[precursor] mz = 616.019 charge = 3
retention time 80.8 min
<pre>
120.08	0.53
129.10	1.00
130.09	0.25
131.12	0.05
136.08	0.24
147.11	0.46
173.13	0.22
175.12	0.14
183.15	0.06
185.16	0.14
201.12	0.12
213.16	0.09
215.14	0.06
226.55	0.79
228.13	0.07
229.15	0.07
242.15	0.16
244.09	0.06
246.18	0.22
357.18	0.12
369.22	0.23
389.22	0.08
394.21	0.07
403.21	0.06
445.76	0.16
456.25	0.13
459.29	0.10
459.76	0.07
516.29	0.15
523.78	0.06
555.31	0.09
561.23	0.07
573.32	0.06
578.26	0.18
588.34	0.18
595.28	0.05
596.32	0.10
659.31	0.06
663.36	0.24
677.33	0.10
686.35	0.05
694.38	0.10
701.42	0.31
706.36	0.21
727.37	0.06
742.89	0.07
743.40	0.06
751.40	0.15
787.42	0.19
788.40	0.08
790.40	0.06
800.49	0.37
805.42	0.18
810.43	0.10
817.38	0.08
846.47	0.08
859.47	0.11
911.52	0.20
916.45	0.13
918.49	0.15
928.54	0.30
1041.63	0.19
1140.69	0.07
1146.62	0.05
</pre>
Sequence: KGNYDKVIQVIENVVK (confidence 0.99)
Chemical formula: C83H140N22O25 | Bond coverage: 12 of 15 | Source protein: Tetratricopeptide repeat protein (Ferpe_1288, H9UCX5) | Taxon: Fervidobacterium pennivorans | Observed mass: 1845.035 Da | Residues whose order the peaks leave open: G2-D5
Peaks accounted for: {"147.11": "y1 +K", "246.18": "y2 +V", "173.13": "y3++ +V", "459.29": "y4 +N", "588.34": "y5 +E", "701.42": "y6 +I", "800.49": "y7 +V", "928.54": "y8 +Q", "1041.63": "y9 +I", "1140.69": "y10 +V", "859.47": "y15++", "578.26": "b5", "706.36": "b6 +K", "805.42": "b7 +V", "403.21": "b7++", "918.49": "b8 +I", "459.76": "b8++", "523.78": "b9++ +Q", "573.32": "b10++ +V", "694.38": "b12++ +IE", "751.40": "b13++ +N", "129.10": "y1-H2O", "130.09": "y1-NH3", "229.15": "y2-NH3", "911.52": "y8-NH3", "561.23": "b5-NH3", "787.42": "b7-H2O", "788.40": "b7-NH3", "394.21": "b7-H2O++", "742.89": "b13-NH3++", "185.16": "int. VI-CO", "213.16": "int. VI", "228.13": "int. QV", "242.15": "int. IQ", "244.09": "int. EN", "357.18": "int. IEN", "456.25": "int. VIEN", "136.08": "immonium Y"}
Another precursor seems to contribute: SLKFPM(+15.99)TNTFFFPPR (3+), giving y1 175.12, b2 201.12, y3 369.22, y4 516.29, y5 663.36, y6 810.43

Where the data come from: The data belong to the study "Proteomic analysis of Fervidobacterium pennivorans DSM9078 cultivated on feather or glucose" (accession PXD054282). Organism(s): Fervidobacterium pennivorans DSM 9078. Recorded for this sample: strain: DSM 9078; genome: CP003260. The digestion used trypsin. Instrument: Orbitrap Exploris 480.